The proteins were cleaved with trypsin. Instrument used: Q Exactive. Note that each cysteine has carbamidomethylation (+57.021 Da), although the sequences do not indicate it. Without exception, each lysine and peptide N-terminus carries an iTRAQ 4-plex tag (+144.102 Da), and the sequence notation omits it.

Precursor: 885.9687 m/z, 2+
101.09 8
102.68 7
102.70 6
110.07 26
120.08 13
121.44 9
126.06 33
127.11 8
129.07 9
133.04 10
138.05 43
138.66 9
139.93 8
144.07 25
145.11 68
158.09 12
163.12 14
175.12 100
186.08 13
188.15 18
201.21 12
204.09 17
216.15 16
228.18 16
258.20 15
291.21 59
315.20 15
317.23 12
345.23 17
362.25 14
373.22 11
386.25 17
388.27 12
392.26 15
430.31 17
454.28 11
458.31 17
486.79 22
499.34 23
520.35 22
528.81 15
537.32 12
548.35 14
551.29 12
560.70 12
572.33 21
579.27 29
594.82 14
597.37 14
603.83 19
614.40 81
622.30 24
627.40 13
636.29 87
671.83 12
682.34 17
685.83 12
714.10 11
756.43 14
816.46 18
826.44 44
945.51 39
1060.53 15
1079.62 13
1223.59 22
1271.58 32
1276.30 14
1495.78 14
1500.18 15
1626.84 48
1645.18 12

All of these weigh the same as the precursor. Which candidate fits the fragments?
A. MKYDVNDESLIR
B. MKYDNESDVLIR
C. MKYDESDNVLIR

Candidate C, MKYDESDNVLIR. Counting the matched b and y ions gives 8 for A, 10 for B and 13 for C.

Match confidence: 0.99
Assignments: 145.11 (whole tag) | 158.09 (y1-NH3) | 175.12 (y1) | 520.35 (a2) | 548.35 (b2) | 551.29 (internal-KYD) | 579.27 (b7++) | 597.37 (y5-NH3) | 614.40 (y5) | 636.29 (b8++) | 685.83 (b9++) | 816.46 (y7) | 826.44 (b4) | 945.51 (y8) | 1060.53 (y9) | 1223.59 (y10) | 1271.58 (b8) | 1495.78 (y11)